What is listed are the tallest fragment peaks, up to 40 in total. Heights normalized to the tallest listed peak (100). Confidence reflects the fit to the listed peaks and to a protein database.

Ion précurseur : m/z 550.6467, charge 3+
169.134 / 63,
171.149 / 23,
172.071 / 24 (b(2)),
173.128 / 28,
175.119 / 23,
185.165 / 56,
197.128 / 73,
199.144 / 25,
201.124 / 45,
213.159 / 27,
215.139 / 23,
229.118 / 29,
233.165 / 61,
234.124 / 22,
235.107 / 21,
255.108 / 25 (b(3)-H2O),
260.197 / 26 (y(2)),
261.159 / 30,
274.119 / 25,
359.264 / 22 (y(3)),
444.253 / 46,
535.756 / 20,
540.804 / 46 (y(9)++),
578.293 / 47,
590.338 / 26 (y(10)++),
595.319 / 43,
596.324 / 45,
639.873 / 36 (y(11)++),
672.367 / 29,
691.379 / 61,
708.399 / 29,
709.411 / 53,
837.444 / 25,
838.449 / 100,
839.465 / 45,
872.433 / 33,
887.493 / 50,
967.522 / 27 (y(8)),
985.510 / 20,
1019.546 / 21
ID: GNTVVVIEHNLDVIK
Estimated confidence: high, 99%
Precursor mass error: +2.1 ppm
Matched intensity: 16%
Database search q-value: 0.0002
From protein: UvrABC system protein A (uvrA, O66911)
Taxon: Aquifex aeolicus
Neutral mass: 1648.918 Da
Residues whose order the peaks leave open: G1-N2, T3-V4, E8-D12, I14-K15

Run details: Sample species: Aquifex aeolicus. Peptides were produced with trypsin as the protease. Instrument and fragmentation method: Q Exactive, HCD.